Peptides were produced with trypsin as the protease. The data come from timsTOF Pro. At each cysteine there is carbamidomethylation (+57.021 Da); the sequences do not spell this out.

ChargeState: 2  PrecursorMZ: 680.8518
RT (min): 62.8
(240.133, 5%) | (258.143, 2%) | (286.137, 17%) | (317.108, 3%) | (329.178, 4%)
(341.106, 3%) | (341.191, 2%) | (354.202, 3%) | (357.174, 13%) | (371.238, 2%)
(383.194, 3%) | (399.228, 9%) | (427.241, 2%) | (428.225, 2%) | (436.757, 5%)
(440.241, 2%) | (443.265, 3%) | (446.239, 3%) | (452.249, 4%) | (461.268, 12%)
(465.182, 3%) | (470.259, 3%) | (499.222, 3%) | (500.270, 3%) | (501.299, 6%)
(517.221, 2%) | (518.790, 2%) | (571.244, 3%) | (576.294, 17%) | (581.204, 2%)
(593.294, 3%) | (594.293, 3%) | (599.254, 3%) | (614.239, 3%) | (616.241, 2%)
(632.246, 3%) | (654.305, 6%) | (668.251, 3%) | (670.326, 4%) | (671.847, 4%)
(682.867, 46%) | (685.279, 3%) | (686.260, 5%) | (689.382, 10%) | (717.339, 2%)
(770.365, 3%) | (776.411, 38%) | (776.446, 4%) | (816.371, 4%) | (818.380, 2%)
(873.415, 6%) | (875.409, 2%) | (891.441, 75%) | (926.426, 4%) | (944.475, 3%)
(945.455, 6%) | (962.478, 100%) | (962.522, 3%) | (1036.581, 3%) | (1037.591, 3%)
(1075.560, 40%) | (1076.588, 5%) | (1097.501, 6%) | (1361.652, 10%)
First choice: GDLLADSIDNSIK [0.99]
Modifications: none
Elemental formula: C57H97N15O23
Precursor mass error: +0.6 ppm
Cleavages seen: 7 of 12
Precursor neutral mass: 1359.689 Da
Residues the ladder does not order: G1-L3, N10-K13
Ion assignments: 258.143 a3, 286.137 b3, 317.108 internal DNS, 399.228 b4, 443.265 y4-18, 452.249 b5-18, 461.268 y4, 470.259 b5, 576.294 y5, 654.305 b7-18, 671.847 precursor-18(2+), 689.382 y6, 776.411 y7, 873.415 y8-18, 891.441 y8, 944.475 y9-18, 945.455 y9-17, 962.478 y9, 1075.560 y10